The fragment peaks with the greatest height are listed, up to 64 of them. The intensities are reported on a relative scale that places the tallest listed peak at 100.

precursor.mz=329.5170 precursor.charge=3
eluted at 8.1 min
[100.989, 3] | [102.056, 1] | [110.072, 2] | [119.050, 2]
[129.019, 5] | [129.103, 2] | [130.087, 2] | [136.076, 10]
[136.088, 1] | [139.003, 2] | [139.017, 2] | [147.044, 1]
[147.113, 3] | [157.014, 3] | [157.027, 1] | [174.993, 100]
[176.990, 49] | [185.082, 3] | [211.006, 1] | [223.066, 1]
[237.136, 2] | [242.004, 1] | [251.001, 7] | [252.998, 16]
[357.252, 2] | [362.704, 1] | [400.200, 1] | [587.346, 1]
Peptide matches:
- YVHETPLK (90%)
Modifications: none | Molecular formula: C46H71N11O13 | Calculated mass: 985.5233 Da | Precursor error: +6.0 ppm | Bond coverage: 4 of 7 | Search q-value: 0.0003 | Source protein: Probable 2-methylcitrate dehydratase (PDH1, Q12428) | Observed mass: 985.529 Da
Fragment matches: [(147.113, "y1+"), (357.252, "y3+"), (587.346, "y5+"), (362.704, "y6++"), (400.200, "b3+"), (129.103, "y1-H2O+"), (130.087, "y1-NH3+"), (102.056, "imm. E"), (110.072, "imm. H"), (136.076, "imm. Y")]

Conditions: Sample: Saccharomyces cerevisiae. Sample details: material: mitochondria; genotype: wild type; method: Orbitrap Exploris 480, DDA positive mode. Protein digestion was performed with trypsin. Method used for fragmentation: HCD.